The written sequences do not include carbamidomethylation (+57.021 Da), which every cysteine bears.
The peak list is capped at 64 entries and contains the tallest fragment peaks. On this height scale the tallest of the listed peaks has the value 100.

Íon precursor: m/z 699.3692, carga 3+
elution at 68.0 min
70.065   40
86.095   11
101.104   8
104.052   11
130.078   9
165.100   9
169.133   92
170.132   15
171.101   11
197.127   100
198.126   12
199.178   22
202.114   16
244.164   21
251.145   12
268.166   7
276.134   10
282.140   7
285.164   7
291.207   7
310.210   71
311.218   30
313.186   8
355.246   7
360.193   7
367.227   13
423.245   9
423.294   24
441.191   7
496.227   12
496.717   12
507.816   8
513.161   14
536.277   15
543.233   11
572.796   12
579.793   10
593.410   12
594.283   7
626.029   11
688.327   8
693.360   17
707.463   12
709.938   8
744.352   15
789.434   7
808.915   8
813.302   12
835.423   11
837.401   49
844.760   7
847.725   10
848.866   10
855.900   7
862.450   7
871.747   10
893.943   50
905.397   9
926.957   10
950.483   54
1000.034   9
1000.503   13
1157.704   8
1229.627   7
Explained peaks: y2 +PK (244.16), y4 +YE (536.28), y7 +VAE (835.42), y10(2+) +HSV (579.79), y15(2+) (837.40), y16(2+) +L (893.94), y17(2+) +I (950.48), y18(2+) +V (1000.03), b2 +PV (197.13), b3 +I (310.21), b4 +L (423.29), b6 +GL (593.41), b16(2+) (862.45), b17(2+) +E (926.96), b11-H2O(2+) (572.80), a2 (169.13), precursor-H2O(3+) (693.36), Imm-P (70.07), Imm-L/I (86.10)
ID: PVILGLETDHSVVAEYEPK (prob. 0.99)
Error: +1.0 ppm | Explained intensity: 57% | Precursor neutral mass: 2095.086 Da

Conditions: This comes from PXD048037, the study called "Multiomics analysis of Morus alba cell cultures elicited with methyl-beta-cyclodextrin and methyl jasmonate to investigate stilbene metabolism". Source species: Morus alba. Sample conditions: material: suspension culture cells; extract: total protein, phenol extraction, tryptic digest. Proteins were proteolysed with trypsin. Spectra were recorded on 6550 iFunnel Q-TOF LC/MS using CID fragmentation.